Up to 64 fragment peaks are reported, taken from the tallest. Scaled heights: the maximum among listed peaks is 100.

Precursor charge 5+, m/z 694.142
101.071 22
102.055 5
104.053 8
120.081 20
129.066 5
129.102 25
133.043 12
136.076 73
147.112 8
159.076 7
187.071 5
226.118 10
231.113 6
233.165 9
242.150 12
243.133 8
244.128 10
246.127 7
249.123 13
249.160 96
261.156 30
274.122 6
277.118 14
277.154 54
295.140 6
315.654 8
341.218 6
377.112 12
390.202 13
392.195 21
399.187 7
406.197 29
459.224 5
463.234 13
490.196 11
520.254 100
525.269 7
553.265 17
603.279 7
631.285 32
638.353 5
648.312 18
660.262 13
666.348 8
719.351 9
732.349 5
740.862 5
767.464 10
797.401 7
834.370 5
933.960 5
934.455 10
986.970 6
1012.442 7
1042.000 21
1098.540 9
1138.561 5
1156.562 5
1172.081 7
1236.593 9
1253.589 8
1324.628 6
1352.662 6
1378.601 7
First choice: YLEFISEC[Carbamidomethyl]IIQVLQSKHPGDFGADAQGAMNK - 90%
Modified residues: carbamidomethylation on C8
Calculated monoisotopic mass: 3465.6697 Da
Explained intensity: 80%
Backbone bonds with an ion: 13 of 30
From protein: Myoglobin (MB, P02144)
Protein positions: 104-134
Protein's organism: Homo sapiens
Neutral mass: 3465.674 Da
Annotation: 101.07 imm(Q), 102.06 imm(E), 104.05 imm(M), 120.08 imm(F), 129.07 int GA, 129.10 y1-H2O, 133.04 imm(C(cam)), 136.08 imm(Y), 147.11 y1, 159.08 int AD-CO, 187.07 int AD, 242.15 int IQ, 243.13 int LE, 244.13 y2-NH3, 246.13 int C[Carbamidomethyl]I-CO, 249.12 int EF-CO, 249.16 a2, 261.16 y2, 274.12 int C[Carbamidomethyl]I, 277.12 int EF, 277.15 b2, 341.22 int IQV, 377.11 int SEC[Carbamidomethyl], 390.20 int LEF, 392.20 y3, 406.20 b3, 463.23 y4, 490.20 int ISEC[Carbamidomethyl], 520.25 y5, 525.27 a4, 553.27 b4, 631.29 y6-NH3, 638.35 a5, 648.31 y6, 666.35 b5, 719.35 y7, 834.37 y8, 934.46 y26+++, 1378.60 y14

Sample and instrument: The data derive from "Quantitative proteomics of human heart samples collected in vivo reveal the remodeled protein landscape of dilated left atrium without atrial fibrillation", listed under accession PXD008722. Origin (species): Homo sapiens. Sample conditions: material: right atrium biopsy; clinical group: mitral valve regurgitation; fraction: 6. Protease: trypsin. MS instrument: Q Exactive | fragmentation: HCD.